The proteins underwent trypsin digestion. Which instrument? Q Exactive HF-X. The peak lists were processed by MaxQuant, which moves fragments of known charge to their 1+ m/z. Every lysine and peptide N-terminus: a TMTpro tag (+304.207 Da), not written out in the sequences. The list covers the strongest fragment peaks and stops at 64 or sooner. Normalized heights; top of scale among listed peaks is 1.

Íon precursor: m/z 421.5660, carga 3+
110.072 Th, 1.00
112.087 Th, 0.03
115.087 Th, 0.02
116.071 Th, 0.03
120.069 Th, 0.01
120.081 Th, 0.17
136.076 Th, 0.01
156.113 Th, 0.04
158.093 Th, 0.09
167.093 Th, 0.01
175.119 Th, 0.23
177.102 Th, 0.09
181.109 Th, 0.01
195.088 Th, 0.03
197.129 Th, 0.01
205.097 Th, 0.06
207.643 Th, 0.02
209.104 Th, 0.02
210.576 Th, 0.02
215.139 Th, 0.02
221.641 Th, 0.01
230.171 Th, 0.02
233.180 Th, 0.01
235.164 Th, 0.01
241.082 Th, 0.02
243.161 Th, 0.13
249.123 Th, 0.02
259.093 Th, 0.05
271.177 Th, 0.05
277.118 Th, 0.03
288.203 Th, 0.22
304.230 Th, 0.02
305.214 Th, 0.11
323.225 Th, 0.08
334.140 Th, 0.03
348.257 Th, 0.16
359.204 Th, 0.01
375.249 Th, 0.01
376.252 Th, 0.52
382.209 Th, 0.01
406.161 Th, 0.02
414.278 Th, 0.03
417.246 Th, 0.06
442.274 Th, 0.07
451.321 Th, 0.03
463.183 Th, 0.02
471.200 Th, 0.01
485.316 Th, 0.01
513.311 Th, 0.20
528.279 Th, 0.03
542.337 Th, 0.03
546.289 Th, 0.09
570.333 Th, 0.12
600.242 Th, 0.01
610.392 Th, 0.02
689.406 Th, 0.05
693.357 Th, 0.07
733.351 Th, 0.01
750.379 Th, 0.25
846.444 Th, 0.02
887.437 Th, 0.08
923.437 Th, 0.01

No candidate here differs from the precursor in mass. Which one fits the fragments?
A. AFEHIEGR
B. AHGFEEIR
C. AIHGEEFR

Answer: B
Match counts for b and y ions: 3 for A, 12 for B and 3 for C.

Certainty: 0.99
Fragment assignments: 110.072 imm(H), 376.252 b1, 750.379 y6, 175.119 y1, 288.203 y2, 513.311 b2, 120.081 imm(F), 348.257 a1, 570.333 b3, 305.214 tag ion, 177.102 int(GF-CO), 158.093 y1-NH3, 546.289 y4, 887.437 y7, 693.357 y5, 417.246 y3, 205.097 int(GF), 259.093 int(EE), 271.177 y2-NH3, 195.088 int(HG), 112.087 imm(R-NH3), 277.118 int(FE), 334.140 int(GFE), 542.337 a3, 528.279 y4-H2O, 463.183 int(GFEE), 846.444 b5, 249.123 int(FE-CO), 406.161 int(FEE), 241.082 int(EE-H2O), 359.204 b4(2+), 167.093 int(HG-CO), 733.351 y6-NH3, 485.316 a2, 471.200 int(HGFE)